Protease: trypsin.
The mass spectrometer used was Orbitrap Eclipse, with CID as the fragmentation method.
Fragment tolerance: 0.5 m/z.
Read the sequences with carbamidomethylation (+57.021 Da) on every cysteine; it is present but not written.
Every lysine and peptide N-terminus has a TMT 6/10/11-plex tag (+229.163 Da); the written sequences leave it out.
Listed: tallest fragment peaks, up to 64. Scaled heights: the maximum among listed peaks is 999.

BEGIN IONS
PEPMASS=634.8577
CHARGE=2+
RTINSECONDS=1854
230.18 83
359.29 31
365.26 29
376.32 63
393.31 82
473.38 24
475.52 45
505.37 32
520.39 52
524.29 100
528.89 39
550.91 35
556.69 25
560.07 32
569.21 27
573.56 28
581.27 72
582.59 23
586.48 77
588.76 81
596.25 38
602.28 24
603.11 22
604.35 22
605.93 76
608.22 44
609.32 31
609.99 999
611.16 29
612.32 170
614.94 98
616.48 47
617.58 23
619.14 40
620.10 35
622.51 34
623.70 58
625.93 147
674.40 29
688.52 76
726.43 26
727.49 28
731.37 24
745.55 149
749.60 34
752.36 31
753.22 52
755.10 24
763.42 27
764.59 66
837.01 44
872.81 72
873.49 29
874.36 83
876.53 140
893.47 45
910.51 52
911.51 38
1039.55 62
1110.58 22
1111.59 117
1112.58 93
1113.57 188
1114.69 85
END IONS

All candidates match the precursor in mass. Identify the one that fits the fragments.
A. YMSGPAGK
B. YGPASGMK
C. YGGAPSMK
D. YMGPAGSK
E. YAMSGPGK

D fits best. How many b and y ions match? 7 for A, 4 for B, 4 for C, 10 for D and 5 for E.

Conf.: 0.98
Assignments: 359.29 -> y1-NH3; 365.26 -> a1; 376.32 -> y1; 393.31 -> b1; 520.39 -> y3; 524.29 -> b2; 581.27 -> b3; 625.93 -> precursor-H2O++; 688.52 -> y5; 727.49 -> y6-H2O; 731.37 -> b5-H2O; 745.55 -> y6; 876.53 -> y7; 893.47 -> b7